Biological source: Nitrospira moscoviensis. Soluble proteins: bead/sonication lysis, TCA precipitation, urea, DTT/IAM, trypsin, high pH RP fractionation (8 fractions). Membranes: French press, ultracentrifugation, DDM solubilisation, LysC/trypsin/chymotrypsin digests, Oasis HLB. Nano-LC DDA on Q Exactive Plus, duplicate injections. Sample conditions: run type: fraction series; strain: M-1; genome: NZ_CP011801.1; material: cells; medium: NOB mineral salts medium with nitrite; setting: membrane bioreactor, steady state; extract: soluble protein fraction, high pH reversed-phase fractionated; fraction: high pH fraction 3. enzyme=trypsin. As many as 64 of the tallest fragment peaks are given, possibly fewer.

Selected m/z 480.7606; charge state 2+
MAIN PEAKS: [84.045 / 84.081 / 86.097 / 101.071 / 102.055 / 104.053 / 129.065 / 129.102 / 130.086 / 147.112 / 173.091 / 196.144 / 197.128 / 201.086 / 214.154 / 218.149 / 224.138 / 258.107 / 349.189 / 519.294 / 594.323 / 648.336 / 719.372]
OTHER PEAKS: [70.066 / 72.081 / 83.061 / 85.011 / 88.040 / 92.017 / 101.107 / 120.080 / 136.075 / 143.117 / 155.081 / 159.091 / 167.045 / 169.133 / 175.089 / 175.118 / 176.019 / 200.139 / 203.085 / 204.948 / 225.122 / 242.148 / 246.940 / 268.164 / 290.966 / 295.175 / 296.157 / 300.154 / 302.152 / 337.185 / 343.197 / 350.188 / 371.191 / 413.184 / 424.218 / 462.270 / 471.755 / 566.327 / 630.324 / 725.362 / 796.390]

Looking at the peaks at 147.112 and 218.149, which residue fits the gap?
gap=71.037; residue=alanine (A); residue mass=71.037

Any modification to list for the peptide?
No, none to report.

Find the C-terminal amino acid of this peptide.
That is lysine (K).

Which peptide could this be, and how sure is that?
QIAEGIMAK, 99%

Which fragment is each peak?
imm E-H2O (84.045); imm K-NH3 (84.081); imm L/I (86.097); a1 (101.071); imm K (101.107); imm E (102.055); imm M (104.053); y1-H2O (129.102); y1-NH3 (130.086); y1 (147.112); AE-CO internal (173.091); MA-CO internal (175.089); y2-H2O (200.139); AE internal (201.086); MA internal (203.085); a2 (214.154); y2 (218.149); b2-H2O (224.138); b2-NH3 (225.122); b2 (242.148); AEG internal (258.107); b3-H2O (295.175); b3-NH3 (296.157); EGI internal (300.154); GIM internal (302.152); y3 (349.189); IAEG internal (371.191); b4-H2O (424.218); y4 (462.270); parent-H2O++ (471.755); y5 (519.294); b6-H2O (594.323); y6-H2O (630.324); y6 (648.336); y7 (719.372); b7-H2O (725.362)

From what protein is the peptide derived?
Elongation factor G (fusA, A0A0K2G9I2), residues 681 to 689.